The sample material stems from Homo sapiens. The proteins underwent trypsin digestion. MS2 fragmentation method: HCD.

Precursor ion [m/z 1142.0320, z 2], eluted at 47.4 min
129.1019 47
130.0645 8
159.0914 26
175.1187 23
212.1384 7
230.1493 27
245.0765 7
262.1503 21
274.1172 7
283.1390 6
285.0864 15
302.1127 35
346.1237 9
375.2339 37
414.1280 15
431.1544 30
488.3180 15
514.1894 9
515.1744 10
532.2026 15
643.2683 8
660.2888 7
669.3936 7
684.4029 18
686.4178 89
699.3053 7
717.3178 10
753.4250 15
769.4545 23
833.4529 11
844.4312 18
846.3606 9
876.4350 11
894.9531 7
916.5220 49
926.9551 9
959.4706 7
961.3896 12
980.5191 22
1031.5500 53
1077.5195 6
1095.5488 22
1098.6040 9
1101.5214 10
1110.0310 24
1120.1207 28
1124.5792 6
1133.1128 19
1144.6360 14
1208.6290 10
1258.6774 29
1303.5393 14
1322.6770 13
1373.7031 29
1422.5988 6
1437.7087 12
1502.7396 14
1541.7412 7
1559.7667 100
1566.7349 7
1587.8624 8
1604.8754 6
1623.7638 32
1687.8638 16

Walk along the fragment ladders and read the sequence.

Neutral mass 2282.049 Da (precursor m/z 1142.0320, 2+).

We read the y series from the C-terminus, starting from water plus a proton (19.018):
y1 175.1187: +156.1009 = R
y2 262.1503: +87.0316 = S
y3 375.2339: +113.0836 = L/I
y4 488.3180: +113.0841 = L/I
y6 686.4178: +198.0998 = a gap that may be P + T (this step gives no order)
y7 833.4529: +147.0351 = M(+15.99)
y8 980.5191: +147.0662 = F
y9 1095.5488: +115.0297 = D
y10 1208.6290: +113.0802 = L/I
y11 1322.6770: +114.0480 = N
y12 1437.7087: +115.0317 = D
y13 1566.7349: +129.0262 = E
y14 1623.7638: +57.0289 = G
MH+ - last y ion: 659.29 = an open gap

b series, read from the N-terminus, starting from a proton (1.007):
b2 302.1127: +301.1054 = a gap that may be D + W (this step gives no order)
b3 431.1544: +129.0417 = E
b4 532.2026: +101.0482 = T
b6 717.3178: +185.1152 = a gap that may be G + K (this step gives no order)
b7 846.3606: +129.0428 = E
b8 961.3896: +115.0290 = D
b? 1303.5393: +342.1497 = an open gap

Given the precursor mass, the b ion at 532.2026 and the y ion at 1623.7638 break bonds that are 128.10 apart: K

Combined: [gap 301.1054]ETKGEDNLDFM[Oxidation][gap 198.0998]LLSR. These steps give only the mass of each gap. L = Leu or Ile.

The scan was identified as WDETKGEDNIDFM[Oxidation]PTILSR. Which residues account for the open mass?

WD weighs 301.106, for the gap of 301.1054.
PT weighs 198.100, for the gap of 198.0998.
Peptide mass: 2282.053 Da (calculated).

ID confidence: 99%
Interpreted peaks:
y1: 175.1187
y2: 262.1503
y3: 375.2339
y4: 488.3180
y6: 686.4178
y7: 833.4529
y8: 980.5191
y9: 1095.5488
y10: 1208.6290
y11: 1322.6770
y12: 1437.7087
y13: 1566.7349
y14: 1623.7638
y15++: 876.4350
y16++: 926.9551
b2: 302.1127
b3: 431.1544
b4: 532.2026
b6: 717.3178
b7: 846.3606
b8: 961.3896
b11: 1303.5393
y6-NH3: 669.3936
y7-CH4SO: 769.4545
y8-CH4SO: 916.5220
y9-CH4SO: 1031.5500
y10-CH4SO: 1144.6360
y11-CH4SO: 1258.6774
y12-CH4SO: 1373.7031
y13-CH4SO: 1502.7396
y14-CH4SO: 1559.7667
y15-CH4SO: 1687.8638
y15-CH4SO++: 844.4312
y16-CH4SO++: 894.9531
b4-H2O: 514.1894
b5-NH3: 643.2683
b6-H2O: 699.3053
a2: 274.1172
p-CH4SO++: 1110.0310
internal-TK-H2O: 212.1384
internal-TK: 230.1493
internal-DE: 245.0765
internal-DET: 346.1237
imm. W: 159.0914